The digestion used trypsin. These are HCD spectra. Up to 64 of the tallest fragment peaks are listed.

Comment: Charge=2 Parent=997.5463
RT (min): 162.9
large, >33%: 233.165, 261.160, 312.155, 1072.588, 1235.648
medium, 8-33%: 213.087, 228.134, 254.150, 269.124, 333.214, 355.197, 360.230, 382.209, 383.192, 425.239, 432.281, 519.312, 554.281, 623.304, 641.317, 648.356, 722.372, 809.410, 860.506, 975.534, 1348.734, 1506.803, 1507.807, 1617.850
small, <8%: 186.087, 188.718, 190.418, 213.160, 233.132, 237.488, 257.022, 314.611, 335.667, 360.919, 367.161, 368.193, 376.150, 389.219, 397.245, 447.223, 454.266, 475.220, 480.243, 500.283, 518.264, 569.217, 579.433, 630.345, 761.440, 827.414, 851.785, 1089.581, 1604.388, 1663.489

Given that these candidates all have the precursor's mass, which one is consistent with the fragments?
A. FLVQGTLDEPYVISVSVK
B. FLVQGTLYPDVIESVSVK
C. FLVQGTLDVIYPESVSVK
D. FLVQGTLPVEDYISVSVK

Candidate B.

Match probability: 0.99
Matched peaks:
333.214  y3
432.281  y4
519.312  y5
648.356  y6
761.440  y7
860.506  y8
975.534  y9
1072.588  y10
1235.648  y11
1348.734  y12
1506.803  y14
261.160  b2
360.230  b3
630.345  y6-H2O
233.165  a2
186.087  internal QG
213.087  internal PD
213.160  internal LV
228.134  internal VQ
312.155  internal PDV
376.150  internal YPD
425.239  internal PDVI
475.220  internal YPDV
554.281  internal PDVIE
641.317  internal PDVIES
1507.807  y14 iso1